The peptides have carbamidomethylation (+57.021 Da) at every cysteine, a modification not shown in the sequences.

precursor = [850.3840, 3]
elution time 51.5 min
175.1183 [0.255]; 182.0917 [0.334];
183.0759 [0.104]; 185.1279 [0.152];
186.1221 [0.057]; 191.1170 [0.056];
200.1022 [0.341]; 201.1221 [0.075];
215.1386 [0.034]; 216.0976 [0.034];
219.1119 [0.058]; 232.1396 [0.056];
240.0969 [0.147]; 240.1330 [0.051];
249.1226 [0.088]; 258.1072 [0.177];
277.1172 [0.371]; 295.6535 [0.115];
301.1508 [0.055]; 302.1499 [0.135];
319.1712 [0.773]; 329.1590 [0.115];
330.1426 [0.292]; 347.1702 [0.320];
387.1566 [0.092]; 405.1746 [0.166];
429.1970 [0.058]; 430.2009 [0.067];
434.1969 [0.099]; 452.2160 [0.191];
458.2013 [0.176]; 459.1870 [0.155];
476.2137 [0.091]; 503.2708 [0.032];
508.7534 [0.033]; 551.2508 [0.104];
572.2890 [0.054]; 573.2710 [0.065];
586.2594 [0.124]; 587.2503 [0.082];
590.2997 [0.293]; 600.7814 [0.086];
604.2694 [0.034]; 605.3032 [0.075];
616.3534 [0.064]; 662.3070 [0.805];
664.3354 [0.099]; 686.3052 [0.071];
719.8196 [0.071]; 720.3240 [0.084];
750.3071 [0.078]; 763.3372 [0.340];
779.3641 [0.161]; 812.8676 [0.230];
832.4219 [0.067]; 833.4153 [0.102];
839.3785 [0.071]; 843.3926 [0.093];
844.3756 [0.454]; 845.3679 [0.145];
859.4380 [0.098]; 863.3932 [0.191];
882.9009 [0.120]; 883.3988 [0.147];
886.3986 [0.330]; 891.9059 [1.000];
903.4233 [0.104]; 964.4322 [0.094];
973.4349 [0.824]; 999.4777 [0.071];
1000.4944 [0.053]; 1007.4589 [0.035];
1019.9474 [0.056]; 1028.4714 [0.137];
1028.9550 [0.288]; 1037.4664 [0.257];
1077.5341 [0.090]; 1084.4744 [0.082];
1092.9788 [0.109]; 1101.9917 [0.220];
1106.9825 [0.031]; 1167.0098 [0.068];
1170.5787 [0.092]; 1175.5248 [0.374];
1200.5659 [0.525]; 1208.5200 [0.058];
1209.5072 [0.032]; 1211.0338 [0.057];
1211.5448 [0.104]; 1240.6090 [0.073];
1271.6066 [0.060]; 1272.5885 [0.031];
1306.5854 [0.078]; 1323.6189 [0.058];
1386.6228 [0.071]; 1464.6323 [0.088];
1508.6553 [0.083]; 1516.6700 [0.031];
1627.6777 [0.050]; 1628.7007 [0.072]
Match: QAFEQYGTVSDCFLPTDRDSGR
Reliability: near certain, 99%
Chemical formula: C108H161N31O39S; Calculated mass: 2548.1289 Da; Error: +0.5 ppm; Intensity explained: 77%; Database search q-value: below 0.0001; Source protein: RRM domain-containing protein (PTTT1_LOCUS54228, A0A8J9SJB2); Species: Phaeodactylum tricornutum; Stretches of unproven order: C12-F13, P15-D17
Fragment annotation:
m/z 175.12: y1
m/z 182.09: b2-18
m/z 183.08: b2-17
m/z 191.12: internal AF-28
m/z 200.10: b2
m/z 201.12: internal TV
m/z 219.11: internal AF
m/z 232.14: y2
m/z 240.10: internal EQ-18
m/z 249.12: internal FE-28
m/z 258.11: internal EQ
m/z 277.12: internal FE
m/z 295.65: y5^2+
m/z 319.17: y3
m/z 329.16: b3-18
m/z 330.14: b3-17
m/z 347.17: b3
m/z 405.17: internal FEQ
m/z 434.20: y4
m/z 452.22: y8^2+
m/z 458.20: b4-18
m/z 459.19: b4-17
m/z 476.21: b4
m/z 508.75: y9^2+
m/z 572.29: y5-18
m/z 573.27: y5-17
m/z 586.26: b5-18
m/z 587.25: b5-17
m/z 590.30: y5
m/z 604.27: b5
m/z 662.31: y11^2+
m/z 719.82: y12^2+
m/z 720.32: y12^2+ isotope
m/z 750.31: b6-17
m/z 763.34: y13^2+
m/z 812.87: y14^2+
m/z 844.38: parent-18^3+
m/z 863.39: y15^2+
m/z 882.90: y16-18^2+
m/z 883.40: y16-17^2+
m/z 886.40: y8-17
m/z 891.91: y16^2+
m/z 903.42: y8
m/z 964.43: y17-18^2+
m/z 973.43: y17^2+
m/z 999.48: y9-17
m/z 1028.96: y18-17^2+
m/z 1037.47: y18^2+
m/z 1092.98: y19-18^2+
m/z 1101.99: y19^2+
m/z 1106.98: b19-18^2+
m/z 1167.01: y20-17^2+
m/z 1175.52: y20^2+
m/z 1208.52: b11-18
m/z 1209.51: b11-17
m/z 1211.03: y21^2+
m/z 1211.54: y21^2+ isotope
m/z 1306.59: y11-17
m/z 1323.62: y11
m/z 1628.70: b14-18

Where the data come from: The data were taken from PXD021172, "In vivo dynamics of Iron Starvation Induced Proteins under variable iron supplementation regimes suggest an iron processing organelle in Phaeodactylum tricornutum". Biological source: Phaeodactylum tricornutum. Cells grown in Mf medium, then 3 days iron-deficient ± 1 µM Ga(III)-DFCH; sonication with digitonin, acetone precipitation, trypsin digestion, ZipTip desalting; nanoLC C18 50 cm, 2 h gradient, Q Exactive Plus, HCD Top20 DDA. The sample: material: cells. Digestion protease: trypsin. The mass spectrometer was Q Exactive Plus.